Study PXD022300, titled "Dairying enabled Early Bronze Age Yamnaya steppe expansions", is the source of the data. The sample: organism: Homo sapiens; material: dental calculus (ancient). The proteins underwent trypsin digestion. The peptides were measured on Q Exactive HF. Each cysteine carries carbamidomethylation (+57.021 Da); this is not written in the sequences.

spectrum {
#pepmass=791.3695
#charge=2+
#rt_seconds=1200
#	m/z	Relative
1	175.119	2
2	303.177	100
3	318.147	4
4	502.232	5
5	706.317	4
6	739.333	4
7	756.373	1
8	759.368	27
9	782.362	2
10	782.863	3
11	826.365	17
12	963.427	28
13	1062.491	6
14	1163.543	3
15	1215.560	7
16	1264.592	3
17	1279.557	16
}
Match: GIM(ox)TTVHSYTGDQR, probability 99%
Elemental formula: C65H104N20O24S
Matched intensity: 100%
Bonds covered: 9 of 13
Measured neutral mass: 1580.724 Da
Residues whose order the peaks leave open: G1-I2, Y9-D12
What each peak is: 175.119 y1+ +R; 303.177 y2+ +Q; 739.333 y6+; 826.365 y7+ +S; 963.427 y8+ +H; 1062.491 y9+ +V; 1163.543 y10+ +T; 1264.592 y11+ +T; 706.317 y12++ +M(ox); 318.147 b3+ +GIM(ox); 756.373 b7+; 1279.557 b12+; 502.232 b5-H2O+; 1215.560 b12-CH4SO+; 759.368 precursor-CH4SO++; 782.362 precursor-H2O++; 782.863 precursor-NH3++